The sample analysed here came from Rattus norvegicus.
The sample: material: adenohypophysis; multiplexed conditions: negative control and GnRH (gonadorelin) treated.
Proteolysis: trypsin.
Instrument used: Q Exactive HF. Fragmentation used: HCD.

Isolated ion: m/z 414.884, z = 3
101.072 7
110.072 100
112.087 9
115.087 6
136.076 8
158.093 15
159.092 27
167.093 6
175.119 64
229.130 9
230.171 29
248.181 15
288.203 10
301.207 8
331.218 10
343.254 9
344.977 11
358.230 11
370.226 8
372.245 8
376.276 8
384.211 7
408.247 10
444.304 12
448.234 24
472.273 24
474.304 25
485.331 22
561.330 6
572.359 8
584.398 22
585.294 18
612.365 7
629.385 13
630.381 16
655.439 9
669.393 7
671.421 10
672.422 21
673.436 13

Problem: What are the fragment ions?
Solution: 101.072 [imm. Q] | 110.072 [imm. H] | 112.087 [imm. R-17] | 158.093 [y1-17] | 159.092 [imm. W] | 175.119 [y1] | 230.171 [whole tag] | 288.203 [y2] | 358.230 [b1] | 448.234 [y3] | 472.273 [b2] | 585.294 [y4]

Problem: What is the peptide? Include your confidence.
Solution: {"(tmt)-QNWHC(cam)LR": "99%"}

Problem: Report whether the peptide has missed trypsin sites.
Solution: None present.

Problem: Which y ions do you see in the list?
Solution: y1, y2, y3 and y4.